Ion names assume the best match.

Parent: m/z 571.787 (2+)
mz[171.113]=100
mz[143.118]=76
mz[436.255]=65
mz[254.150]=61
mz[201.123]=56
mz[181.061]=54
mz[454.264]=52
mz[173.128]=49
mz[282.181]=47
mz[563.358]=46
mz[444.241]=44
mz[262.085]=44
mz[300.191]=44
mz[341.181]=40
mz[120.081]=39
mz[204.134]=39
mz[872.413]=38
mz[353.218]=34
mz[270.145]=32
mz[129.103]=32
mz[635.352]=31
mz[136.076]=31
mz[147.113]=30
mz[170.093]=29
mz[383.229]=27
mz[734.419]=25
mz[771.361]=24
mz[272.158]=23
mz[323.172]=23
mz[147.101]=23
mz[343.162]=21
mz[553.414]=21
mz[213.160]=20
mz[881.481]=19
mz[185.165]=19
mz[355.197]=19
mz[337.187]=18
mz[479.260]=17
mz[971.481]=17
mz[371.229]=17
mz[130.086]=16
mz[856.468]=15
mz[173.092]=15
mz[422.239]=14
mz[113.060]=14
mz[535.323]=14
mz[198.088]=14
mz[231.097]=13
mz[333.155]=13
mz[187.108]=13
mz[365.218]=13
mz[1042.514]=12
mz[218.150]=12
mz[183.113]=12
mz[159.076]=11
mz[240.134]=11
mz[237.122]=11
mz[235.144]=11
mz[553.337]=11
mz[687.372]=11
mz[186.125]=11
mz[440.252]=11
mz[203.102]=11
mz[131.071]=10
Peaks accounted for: y1 147.113, y2 204.134, y6 635.352, y7 734.419, y8 881.481, b2 262.085, y1-H2O 129.103, y1-NH3 130.086, y2-H2O 186.125, y2-NH3 187.108, b2-CH4SO 198.088, immonium F 120.081
Possible peptides:
- NM[Oxidation]FVANFVGK [90%]
Mods: oxidation on M2
Neutral mass: 1141.559 Da
Probably mixed in: VAVTYENFAK, 2+, precursor 571.30. Ions: b2 171.113, y2 218.150, y3 365.218, b4 371.229, y4 479.260, y6 771.361, y7 872.413, y8 971.481, y9 1042.514

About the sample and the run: Digestion of the proteins employed trypsin. MS/MS on Q Exactive HF, fragmentation by HCD.